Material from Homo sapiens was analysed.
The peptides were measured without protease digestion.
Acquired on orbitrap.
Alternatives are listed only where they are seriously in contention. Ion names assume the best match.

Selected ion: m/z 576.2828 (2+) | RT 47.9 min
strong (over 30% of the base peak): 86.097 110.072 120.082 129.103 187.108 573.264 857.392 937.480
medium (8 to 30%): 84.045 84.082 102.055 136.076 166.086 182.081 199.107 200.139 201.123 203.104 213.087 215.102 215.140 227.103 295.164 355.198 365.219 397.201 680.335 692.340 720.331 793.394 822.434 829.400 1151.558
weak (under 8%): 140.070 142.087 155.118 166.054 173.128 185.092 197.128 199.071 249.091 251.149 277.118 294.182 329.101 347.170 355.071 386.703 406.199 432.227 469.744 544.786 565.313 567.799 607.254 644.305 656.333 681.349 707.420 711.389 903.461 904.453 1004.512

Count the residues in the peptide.
It contains 9 residues.

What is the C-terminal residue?
Tyrosine, Y.

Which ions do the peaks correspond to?
182.081 → y1
295.164 → y2
432.227 → y3
903.461 → y7
1004.512 → y8
249.091 → b2
607.254 → b5
720.331 → b6
857.392 → b7
185.092 → b2-CH4SO
656.333 → b6-CH4SO
793.394 → b7-CH4SO
692.340 → a6
829.400 → a7
86.097 → L/I immonium
110.072 → H immonium
136.076 → Y immonium

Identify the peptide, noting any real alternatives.
- M[Oxidation]TSDRIHLY (98%)

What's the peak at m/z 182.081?
The ion observed at m/z 182.081 is y1. It represents the last residue (Y), charge 1+.